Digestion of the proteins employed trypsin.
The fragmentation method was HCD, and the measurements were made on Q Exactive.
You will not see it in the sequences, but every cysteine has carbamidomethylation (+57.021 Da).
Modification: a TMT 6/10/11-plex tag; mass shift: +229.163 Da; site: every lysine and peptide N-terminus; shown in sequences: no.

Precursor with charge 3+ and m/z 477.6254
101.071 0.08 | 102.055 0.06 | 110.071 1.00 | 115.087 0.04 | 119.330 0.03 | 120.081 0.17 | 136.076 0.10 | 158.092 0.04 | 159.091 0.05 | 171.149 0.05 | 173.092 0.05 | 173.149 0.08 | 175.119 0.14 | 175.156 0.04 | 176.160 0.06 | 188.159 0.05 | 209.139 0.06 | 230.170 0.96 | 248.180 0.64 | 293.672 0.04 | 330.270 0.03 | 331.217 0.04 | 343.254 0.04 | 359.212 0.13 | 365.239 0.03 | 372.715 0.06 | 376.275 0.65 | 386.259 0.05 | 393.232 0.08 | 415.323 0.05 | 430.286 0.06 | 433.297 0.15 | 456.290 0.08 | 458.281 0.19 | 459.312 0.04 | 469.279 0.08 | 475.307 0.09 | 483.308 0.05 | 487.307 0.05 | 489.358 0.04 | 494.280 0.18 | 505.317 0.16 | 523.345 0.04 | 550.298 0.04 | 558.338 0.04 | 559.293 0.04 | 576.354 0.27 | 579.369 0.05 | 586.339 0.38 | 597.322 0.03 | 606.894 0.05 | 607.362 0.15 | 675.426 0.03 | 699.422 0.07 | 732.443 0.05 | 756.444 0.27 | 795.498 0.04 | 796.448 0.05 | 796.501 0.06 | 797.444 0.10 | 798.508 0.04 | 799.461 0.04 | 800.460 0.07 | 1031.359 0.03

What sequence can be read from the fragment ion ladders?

The precursor, m/z 477.6254 with charge state 3+, has neutral mass 1429.854 Da.

From the C-terminus, the y series, with water plus one proton (19.018) as its origin:
y1 376.275: +357.257 = K(+229.16)
y2 505.317: +129.042 = E
y3 576.354: +71.037 = A
y4 675.426: +99.072 = V
y5 732.443: +57.017 = G
Last y ion to whole peptide (MH+): 698.42 = an unassigned stretch

b ladder from the N-terminus, baseline proton = 1.007:
b1 359.212: +358.205 = E with the terminal +229.16
b2 458.281: +99.069 = V
b3 586.339: +128.058 = Q
b4 699.422: +113.083 = L/I
b5 756.444: +57.022 = G

The match is the peptide EVQLGVAEK. Its calculated mass is 1429.855 Da. These steps cannot tell L from I.

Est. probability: 99%
Assignments:
- 376.275: y1
- 505.317: y2
- 576.354: y3
- 675.426: y4
- 732.443: y5
- 359.212: b1
- 458.281: b2
- 586.339: b3
- 699.422: b4
- 756.444: b5
- 487.307: y2-H2O
- 331.217: a1
- 430.286: a2
- 558.338: a3
- 101.071: immonium Q
- 102.055: immonium E
- 230.170: cleaved tag